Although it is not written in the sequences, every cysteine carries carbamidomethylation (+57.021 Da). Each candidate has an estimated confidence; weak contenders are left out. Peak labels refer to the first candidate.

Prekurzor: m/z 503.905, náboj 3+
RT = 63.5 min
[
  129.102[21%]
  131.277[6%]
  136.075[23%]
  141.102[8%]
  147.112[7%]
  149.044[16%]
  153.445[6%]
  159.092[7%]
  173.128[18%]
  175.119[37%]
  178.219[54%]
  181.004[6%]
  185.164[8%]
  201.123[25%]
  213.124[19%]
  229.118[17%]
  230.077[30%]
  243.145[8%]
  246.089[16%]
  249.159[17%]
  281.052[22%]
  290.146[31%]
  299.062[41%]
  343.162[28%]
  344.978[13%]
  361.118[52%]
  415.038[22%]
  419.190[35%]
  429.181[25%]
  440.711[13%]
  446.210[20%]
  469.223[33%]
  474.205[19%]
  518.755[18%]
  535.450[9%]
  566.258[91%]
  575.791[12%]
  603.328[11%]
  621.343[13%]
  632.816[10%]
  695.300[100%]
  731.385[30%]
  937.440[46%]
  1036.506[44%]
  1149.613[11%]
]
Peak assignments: y1 +R (175.119); y2 +D (290.146); y3 +E (419.190); y4 +F (566.258); y5 +E (695.300); y6 +K(+114.04) (937.440); y6++ (469.223); y7 +V (1036.506); y7++ (518.755); y9++ +DI (632.816); b2 +MN (246.089); b3 +D (361.118); b4 +I (474.205); a4 (446.210); internal DI-CO (201.123); internal DI (229.118); internal ND (230.077); internal NDI (343.162)
Leading candidate: MNDIVK(+114.04)EFEDR
Confidence: 0.99
Lower-ranked matches: none
Modifications: a diglycine remnant of ubiquitin on K6
Elemental formula: C63H100N18O23S
Monoisotopic mass: 1508.6929 Da
Matched intensity: 60%
Bond coverage: 9 of 10
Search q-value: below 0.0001
From protein: Arginine--tRNA ligase, cytoplasmic (RARS1, P54136)
Order not fixed by the main ion series: M1-N2

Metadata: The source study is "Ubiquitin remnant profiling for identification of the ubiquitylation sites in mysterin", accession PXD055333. The sample originates from Homo sapiens. Experimental condition: strain: HEK293T; material: cells; genotype: mysterin RING finger mutant (H4014N) overexpression; extract: K-ε-GG ubiquitin remnant peptide enrichment. enzyme=trypsin. Mass spectrometer Orbitrap Fusion Lumos, fragmentation HCD.